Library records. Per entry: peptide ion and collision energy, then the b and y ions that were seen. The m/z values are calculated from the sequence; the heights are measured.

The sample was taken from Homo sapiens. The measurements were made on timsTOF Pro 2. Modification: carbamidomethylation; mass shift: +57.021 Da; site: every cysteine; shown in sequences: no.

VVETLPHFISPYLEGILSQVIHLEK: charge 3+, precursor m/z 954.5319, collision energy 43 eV
'276.155' '89' y2
'328.187' '80' b3
'389.239' '66' y3
'429.234' '75' b4
'477.274' '95' y8^2
'526.298' '47' y4
'533.816' '88' y9^2
'542.318' '63' b5
'590.358' '86' y10^2
'610.837' '60' b11^2
'618.869' '60' y11^2
'639.382' '40' y5
'692.369' '86' b12^2
'738.451' '52' y6
'739.932' '50' y13^2
'748.911' '31' b13^2
'813.432' '43' b14^2
'841.943' '66' b15^2
'866.509' '39' y7
'869.991' '69' y15^2
'898.485' '60' b16^2
'953.541' '60' y8
'955.027' '8' b17^2
'1036.583' '42' b9
'1043.583' '38' y18^2
'1066.625' '44' y9
'1112.112' '33' y19^2
'1123.615' '23' b10
'1160.639' '81' y20^2
'1168.649' '66' b21^2
'1179.710' '50' y10
'1236.731' '6' y11
'1237.178' '100' b22^2
'1293.720' '53' b23^2
'1332.226' '52' y23^2
'1358.241' '39' b24^2
'1365.774' '45' y12
'1381.760' '45' y24^2
'1383.731' '57' b12
'1625.857' '45' b14

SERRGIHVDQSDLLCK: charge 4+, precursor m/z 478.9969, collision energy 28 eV
'307.143' '79' y2
'418.728' '84' b7^2
'420.228' '31' y3
'468.262' '51' b8^2
'525.776' '100' b9^2
'529.284' '34' b4
'533.312' '35' y4
'589.805' '35' b10^2
'648.339' '46' y5
'690.834' '37' b12^2
'735.371' '29' y6
'747.376' '37' b13^2
'836.449' '26' b7
'863.429' '26' y7
'978.456' '27' y8

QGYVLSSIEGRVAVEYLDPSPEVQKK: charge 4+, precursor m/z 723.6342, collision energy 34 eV
'275.208' '16' y2
'349.151' '18' b3
'364.719' '42' y6^2
'403.266' '49' y3
'408.235' '30' y7^2
'448.219' '26' b4
'456.761' '100' y8^2
'514.275' '41' y9^2
'561.303' '31' b5
'570.817' '26' y10^2
'631.377' '13' y5
'652.348' '43' y11^2
'680.865' '40' b13^2
'716.870' '10' y12^2
'728.430' '48' y6
'730.399' '68' b14^2
'766.404' '36' y13^2
'794.920' '30' b15^2
'815.462' '43' y7
'876.452' '27' b16^2
'912.515' '47' y8
'990.507' '29' b18^2
'1022.539' '35' y18^2
'1027.542' '27' y9
'1122.597' '30' y20^2
'1131.076' '19' b21^2
'1140.626' '3' y10
'1166.113' '19' y21^2
'1222.655' '17' y22^2
'1360.722' '29' b13
'1588.833' '7' b15

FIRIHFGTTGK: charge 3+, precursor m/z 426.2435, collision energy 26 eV
'204.134' '30' y2
'305.182' '55' y3
'334.206' '100' b5^2
'406.230' '33' y4
'407.740' '52' b6^2
'417.261' '28' b3
'436.250' '34' b7^2
'463.251' '68' y5
'508.785' '54' y9^2
'530.345' '16' b4
'565.327' '43' y10^2
'565.809' '28' b10^2
'610.320' '21' y6
'667.404' '96' b5
'747.378' '36' y7
'814.472' '27' b6
'871.494' '42' b7
'972.541' '26' b8

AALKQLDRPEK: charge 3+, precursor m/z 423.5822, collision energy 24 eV
'373.208' '37' y3
'384.261' '47' b4
'443.243' '62' y7^2
'497.296' '60' b9^2
'507.291' '100' y8^2
'529.309' '27' y4
'561.817' '41' b10^2
'563.833' '75' y9^2
'599.351' '100' y10^2
'644.336' '84' y5
'757.420' '62' y6
'885.479' '17' y7

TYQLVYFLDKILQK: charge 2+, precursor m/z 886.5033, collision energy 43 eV
'275.171' '73' y2
'388.255' '33' y3
'393.177' '37' b3
'501.340' '48' y4
'506.261' '50' b4
'605.329' '100' b5
'629.434' '81' y5
'744.461' '31' y6
'768.393' '43' b6
'857.545' '54' y7
'915.461' '49' b7
'1004.614' '12' y8
'1143.572' '5' b9
'1167.677' '38' y9
'1266.746' '29' y10
'1271.667' '32' b10
'1379.830' '18' y11
'1384.751' '34' b11
'1497.835' '15' b12

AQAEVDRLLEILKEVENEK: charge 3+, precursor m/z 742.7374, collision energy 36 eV
'200.103' '51' b2
'400.183' '34' b4
'438.227' '100' y7^2
'494.769' '72' y8^2
'498.777' '67' b9^2
'519.241' '51' y4
'618.309' '46' y5
'619.841' '65' b11^2
'740.430' '75' b13^2
'747.352' '59' y6
'804.951' '64' b14^2
'806.967' '73' y13^2
'854.486' '30' b15^2
'875.447' '64' y7
'883.463' '30' b8
'914.015' '14' y15^2
'978.536' '59' y16^2
'988.531' '35' y8
'996.547' '54' b9
'1014.055' '67' y17^2
'1040.550' '55' b18^2
'1101.615' '30' y9
'1125.590' '36' b10
'1343.742' '31' y11
'1351.758' '15' b12

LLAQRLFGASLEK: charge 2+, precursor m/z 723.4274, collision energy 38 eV
'276.155' '84' y2
'389.239' '39' y3
'476.271' '65' y4
'547.309' '44' y5
'582.372' '38' b5
'604.330' '44' y6
'695.456' '36' b6
'751.398' '74' y7
'842.525' '49' b7
'864.483' '45' y8
'899.546' '20' b8
'970.583' '19' b9
'1020.584' '56' y9
'1057.615' '100' b10
'1170.699' '29' b11
'1219.679' '55' y11
'1299.742' '16' b12

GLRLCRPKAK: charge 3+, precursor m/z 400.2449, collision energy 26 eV
'300.668' '73' b5^2
'327.214' '52' b3
'378.719' '88' b6^2
'440.298' '67' b4
'443.298' '66' y4
'491.292' '65' b8^2
'526.811' '100' b9^2
'600.329' '49' b5
'756.430' '45' b6
'759.429' '34' y6
'853.482' '18' b7

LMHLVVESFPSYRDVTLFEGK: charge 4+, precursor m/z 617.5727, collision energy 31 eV
'297.675' '19' b5^2
'382.191' '17' b3
'480.245' '14' y4
'495.275' '13' b4
'593.329' '14' y5
'594.343' '19' b5
'614.322' '13' y10^2
'657.838' '29' y11^2
'693.412' '15' b6
'694.377' '8' y6
'702.355' '9' b12^2
'706.364' '100' y12^2
'779.899' '15' y13^2
'780.406' '20' b13^2
'793.445' '19' y7
'822.454' '24' b7
'823.415' '18' y14^2
'887.936' '13' y15^2
'908.472' '16' y8
'909.486' '17' b8
'1056.555' '9' b9
'1411.722' '19' y12

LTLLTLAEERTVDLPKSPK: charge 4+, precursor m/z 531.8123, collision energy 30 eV
'215.139' '22' b2
'244.166' '32' y2
'328.223' '32' b3
'331.198' '36' y3
'556.345' '34' y5
'635.362' '48' y11^2
'655.439' '20' b6
'669.429' '22' y6
'670.893' '40' b12^2
'699.883' '51' y12^2
'735.402' '45' y13^2
'784.456' '13' y7
'791.944' '72' y14^2
'833.475' '63' b15^2
'842.467' '100' y15^2
'897.522' '21' b16^2
'899.009' '85' y16^2

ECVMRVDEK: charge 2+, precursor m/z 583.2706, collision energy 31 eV
'276.155' '65' y2
'290.081' '71' b2
'391.182' '92' y3
'490.251' '55' y4
'676.291' '60' b5
'775.359' '100' b6
'777.392' '41' y6
'876.461' '53' y7
'890.386' '90' b7
'1019.428' '8' b8
'1036.491' '51' y8

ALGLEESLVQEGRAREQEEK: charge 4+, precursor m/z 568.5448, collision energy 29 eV
'484.277' '33' b5
'551.784' '59' y9^2
'616.305' '23' y10^2
'662.299' '27' y5
'680.334' '100' y11^2
'729.868' '79' y12^2
'786.410' '61' y13^2
'829.926' '87' y14^2
'889.437' '36' y7
'894.448' '92' y15^2
'958.969' '79' y16^2
'1044.022' '57' y18^2

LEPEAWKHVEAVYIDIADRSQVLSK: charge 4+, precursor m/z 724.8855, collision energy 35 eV
'234.145' '52' y2
'409.248' '100' y7^2
'446.297' '53' y4
'502.280' '77' y9^2
'558.822' '60' y10^2
'574.356' '31' y5
'616.336' '63' y11^2
'672.878' '68' y12^2
'726.346' '22' b6
'754.409' '69' y13^2
'803.944' '70' y14^2
'817.489' '43' y7
'839.462' '73' y15^2
'903.983' '90' y16^2
'947.491' '23' b16^2
'953.518' '57' y17^2
'1003.553' '30' y9
'1022.047' '58' y18^2
'1086.095' '58' y19^2
'1090.568' '80' b9
'1231.664' '31' y11
'1327.700' '21' y23^2
'1507.812' '18' y13